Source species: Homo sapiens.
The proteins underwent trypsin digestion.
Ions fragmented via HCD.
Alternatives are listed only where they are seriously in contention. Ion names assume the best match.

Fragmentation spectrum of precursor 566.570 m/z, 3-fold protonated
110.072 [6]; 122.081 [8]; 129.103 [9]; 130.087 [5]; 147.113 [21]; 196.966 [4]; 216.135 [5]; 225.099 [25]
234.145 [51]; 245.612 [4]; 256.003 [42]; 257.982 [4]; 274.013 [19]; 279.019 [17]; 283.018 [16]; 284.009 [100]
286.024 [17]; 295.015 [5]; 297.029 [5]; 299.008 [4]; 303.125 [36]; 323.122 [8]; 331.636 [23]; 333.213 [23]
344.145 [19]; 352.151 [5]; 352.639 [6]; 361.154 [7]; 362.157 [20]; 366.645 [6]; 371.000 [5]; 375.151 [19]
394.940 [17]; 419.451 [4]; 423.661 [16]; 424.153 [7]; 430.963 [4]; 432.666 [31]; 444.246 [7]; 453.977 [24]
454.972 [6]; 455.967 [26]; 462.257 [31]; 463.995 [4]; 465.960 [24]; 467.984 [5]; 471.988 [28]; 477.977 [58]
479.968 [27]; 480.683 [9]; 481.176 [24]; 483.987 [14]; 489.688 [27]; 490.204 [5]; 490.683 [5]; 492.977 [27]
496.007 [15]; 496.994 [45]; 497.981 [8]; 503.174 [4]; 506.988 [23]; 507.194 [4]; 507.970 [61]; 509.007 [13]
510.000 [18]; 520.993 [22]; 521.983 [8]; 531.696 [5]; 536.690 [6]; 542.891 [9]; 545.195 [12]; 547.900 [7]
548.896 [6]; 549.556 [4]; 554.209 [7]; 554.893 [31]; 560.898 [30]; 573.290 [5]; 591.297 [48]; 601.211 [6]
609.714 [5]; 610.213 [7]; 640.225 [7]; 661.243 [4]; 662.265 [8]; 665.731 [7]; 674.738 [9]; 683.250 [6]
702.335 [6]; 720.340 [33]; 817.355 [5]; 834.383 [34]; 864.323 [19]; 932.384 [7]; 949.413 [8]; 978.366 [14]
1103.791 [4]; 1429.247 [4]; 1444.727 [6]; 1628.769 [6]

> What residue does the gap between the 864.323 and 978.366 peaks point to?
gap=114.043; residue=asparagine (N); residue mass=114.043

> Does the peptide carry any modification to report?
No, there is none to report.

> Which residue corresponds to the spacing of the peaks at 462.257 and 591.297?
Taking the difference yields 129.040, in agreement with glutamate (E), residue mass 129.043.

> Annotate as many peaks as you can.
110.072 imm. H | 129.103 y1-H2O+ | 130.087 y1-NH3+ | 147.113 y1+ | 216.135 y2-H2O+ | 225.099 b2+ | 234.145 y2+ | 245.612 b4++ | 303.125 b5++ | 323.122 b6-NH3++ | 331.636 b6++ | 333.213 y3+ | 344.145 b3-H2O+ | 362.157 b3+ | 375.151 b7++ | 423.661 b8-H2O++ | 424.153 b8-NH3++ | 432.666 b8++ | 444.246 y4-H2O+ | 462.257 y4+ | 480.683 b9-H2O++ | 481.176 b9-NH3++ | 489.688 b9++ | 554.209 b10++ | 560.898 parent-NH3+++ | 573.290 y5-H2O+ | 591.297 y5+ | 610.213 b11-NH3++ | 662.265 b6+ | 674.738 b12-NH3++ | 683.250 b12++ | 702.335 y6-H2O+ | 720.340 y6+ | 817.355 y7-NH3+ | 834.383 y7+ | 864.323 b8+ | 932.384 y8-NH3+ | 949.413 y8+ | 978.366 b9+

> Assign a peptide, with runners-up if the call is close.
  SHHQDGSDNEEEVSK, high, 99%

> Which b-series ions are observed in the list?
b2, b3, b4, b5, b6, b7, b8, b9, b10 and b12.

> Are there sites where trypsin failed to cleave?
None.

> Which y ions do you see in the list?
y1, y2, y3, y4, y5, y6, y7 and y8.